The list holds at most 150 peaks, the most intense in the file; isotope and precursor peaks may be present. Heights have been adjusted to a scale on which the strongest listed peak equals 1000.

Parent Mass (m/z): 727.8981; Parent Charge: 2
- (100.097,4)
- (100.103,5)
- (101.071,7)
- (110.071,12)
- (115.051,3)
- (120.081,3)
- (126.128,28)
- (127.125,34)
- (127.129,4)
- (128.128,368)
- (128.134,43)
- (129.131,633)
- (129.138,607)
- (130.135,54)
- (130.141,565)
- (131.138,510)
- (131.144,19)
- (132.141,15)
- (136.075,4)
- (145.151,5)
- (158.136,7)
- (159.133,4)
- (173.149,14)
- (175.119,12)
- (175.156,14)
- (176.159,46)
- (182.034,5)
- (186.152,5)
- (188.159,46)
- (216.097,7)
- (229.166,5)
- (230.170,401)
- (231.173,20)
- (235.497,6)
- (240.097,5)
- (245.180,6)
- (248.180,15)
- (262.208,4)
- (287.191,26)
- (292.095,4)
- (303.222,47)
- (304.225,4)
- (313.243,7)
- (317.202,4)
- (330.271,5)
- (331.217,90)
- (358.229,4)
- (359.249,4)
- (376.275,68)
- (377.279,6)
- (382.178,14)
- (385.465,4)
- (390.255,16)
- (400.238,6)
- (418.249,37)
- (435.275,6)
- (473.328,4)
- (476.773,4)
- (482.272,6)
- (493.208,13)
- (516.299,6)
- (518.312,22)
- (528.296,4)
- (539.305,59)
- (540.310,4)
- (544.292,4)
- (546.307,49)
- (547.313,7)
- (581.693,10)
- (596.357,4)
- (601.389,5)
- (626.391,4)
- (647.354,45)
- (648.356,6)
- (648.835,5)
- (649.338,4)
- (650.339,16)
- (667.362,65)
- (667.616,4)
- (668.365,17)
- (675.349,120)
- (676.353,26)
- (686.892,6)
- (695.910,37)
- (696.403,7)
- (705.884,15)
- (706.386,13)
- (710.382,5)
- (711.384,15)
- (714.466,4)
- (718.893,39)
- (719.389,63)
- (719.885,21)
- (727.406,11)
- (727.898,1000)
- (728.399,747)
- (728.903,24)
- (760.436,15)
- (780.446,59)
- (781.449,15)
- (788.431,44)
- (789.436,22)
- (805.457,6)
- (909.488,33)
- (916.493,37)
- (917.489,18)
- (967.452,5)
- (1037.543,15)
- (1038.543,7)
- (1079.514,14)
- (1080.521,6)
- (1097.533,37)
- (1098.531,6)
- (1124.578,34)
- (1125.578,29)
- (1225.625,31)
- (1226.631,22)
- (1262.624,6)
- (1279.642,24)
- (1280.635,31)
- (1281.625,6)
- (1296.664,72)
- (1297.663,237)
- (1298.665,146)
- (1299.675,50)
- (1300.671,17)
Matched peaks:
376.275 y1 +K[+229.1629]
539.305 y2 +M[+31.9898]
667.362 y3 +Q
780.446 y4 +I
909.488 y5 +E
1037.543 y6 +Q
1124.578 y7 +S
331.217 b1 +[+229.1629]-T
418.249 b2 +S
546.307 b3 +Q
675.349 b4 +E
788.431 b5 +I
916.493 b6 +Q
1079.514 b7 +M[+31.9898]
359.249 y1-NH3
650.339 y3-NH3
400.238 b2-H2O
528.296 b3-H2O
303.222 a1
390.255 a2
518.312 a3
647.354 a4
760.436 a5
718.893 parent-H2O²⁺
719.389 parent-NH3²⁺
727.898 parent²⁺
216.097 internal-SQ
292.095 internal-QM[+31.9898]
101.071 immonium Q
230.170 intact tag
126.128 reporter ion
127.125 reporter ion
127.129 reporter ion
128.128 reporter ion
128.134 reporter ion
129.131 reporter ion
129.138 reporter ion
130.135 reporter ion
130.141 reporter ion
131.138 reporter ion
131.144 reporter ion
132.141 reporter ion M+1
231.173 intact tag M+1
304.225 a1 M+1
377.279 y1 M+1
540.310 y2 M+1
547.313 b3 M+1
648.356 a4 M+1
668.365 y3 M+1
676.353 b4 M+1
719.885 parent-NH3²⁺ M+1
728.399 parent²⁺ M+1
728.903 parent²⁺ M+2
781.449 y4 M+1
789.436 b5 M+1
917.489 b6 M+1
1038.543 y6 M+1
1080.521 b7 M+1
1125.578 y7 M+1
Proposed peptide: [+229.1629]-TSQEIQM[+31.9898]K[+229.1629] [0.45] or [+229.1629]-TSQELQM[+31.9898]K[+229.1629] [0.45]
Leucine and isoleucine cannot be told apart here.
Observed mass: 1453.782 Da

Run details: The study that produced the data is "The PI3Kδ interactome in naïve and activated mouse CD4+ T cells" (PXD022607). Species sampled: Mus musculus. Sample details: material: CD4+ T cell blasts; extract: streptavidin affinity purification; mixed: p110δ-AviTag vs control pull-down, unstimulated vs TCR-stimulated. Proteolytic enzyme: trypsin. The peptide ions were fragmented by HCD; the mass spectrometer was Q Exactive Plus.